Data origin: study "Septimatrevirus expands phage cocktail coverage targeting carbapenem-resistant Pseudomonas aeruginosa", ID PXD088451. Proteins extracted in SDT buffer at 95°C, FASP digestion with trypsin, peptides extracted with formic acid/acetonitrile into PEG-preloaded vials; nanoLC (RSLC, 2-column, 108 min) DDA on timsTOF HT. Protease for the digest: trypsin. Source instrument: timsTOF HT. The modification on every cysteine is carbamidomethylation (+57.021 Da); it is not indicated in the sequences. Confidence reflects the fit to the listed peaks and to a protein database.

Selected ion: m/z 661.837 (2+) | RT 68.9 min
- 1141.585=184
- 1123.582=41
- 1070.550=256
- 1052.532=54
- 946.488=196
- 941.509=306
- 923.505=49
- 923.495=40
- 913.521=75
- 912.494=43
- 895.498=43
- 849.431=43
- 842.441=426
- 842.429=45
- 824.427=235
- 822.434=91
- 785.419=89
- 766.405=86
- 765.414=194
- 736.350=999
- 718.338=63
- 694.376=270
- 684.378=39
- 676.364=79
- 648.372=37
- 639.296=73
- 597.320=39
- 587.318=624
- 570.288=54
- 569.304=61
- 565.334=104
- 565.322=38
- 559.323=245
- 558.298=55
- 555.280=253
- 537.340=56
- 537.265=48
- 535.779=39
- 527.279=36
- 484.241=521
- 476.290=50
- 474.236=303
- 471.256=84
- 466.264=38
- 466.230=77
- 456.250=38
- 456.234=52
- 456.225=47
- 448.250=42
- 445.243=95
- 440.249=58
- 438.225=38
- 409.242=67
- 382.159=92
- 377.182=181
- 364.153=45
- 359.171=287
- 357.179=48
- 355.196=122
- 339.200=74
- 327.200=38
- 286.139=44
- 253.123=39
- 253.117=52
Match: FTQPLPTGVEAY
P(correct): 99%
Chemical formula: C62H91N13O19
Monoisotopic mass: 1321.6554 Da
Explained intensity: 77%
Backbone bonds with an ion: 9 of 11
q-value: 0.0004
Residues the ladder does not order: F1-Q3
What each peak is: 253.12 -> y2 | 382.16 -> y3 | 639.30 -> y6 | 736.35 -> y7 | 849.43 -> y8 | 946.49 -> y9 | 377.18 -> b3 | 474.24 -> b4 | 587.32 -> b5 | 684.38 -> b6 | 785.42 -> b7 | 842.44 -> b8 | 941.51 -> b9 | 1070.55 -> b10 | 1141.59 -> b11 | 364.15 -> y3-H2O | 718.34 -> y7-H2O | 359.17 -> b3-H2O | 456.23 -> b4-H2O | 569.30 -> b5-H2O | 570.29 -> b5-NH3 | 824.43 -> b8-H2O | 923.50 -> b9-H2O | 1052.53 -> b10-H2O | 1123.58 -> b11-H2O | 559.32 -> a5 | 286.14 -> internal-GVE | 339.20 -> internal-QPL | 355.20 -> internal-PTGV | 357.18 -> internal-GVEA | 409.24 -> internal-PLPT | 440.25 -> internal-TQPL | 466.26 -> internal-PLPTG | 484.24 -> internal-PTGVE | 555.28 -> internal-PTGVEA | 565.33 -> internal-PLPTGV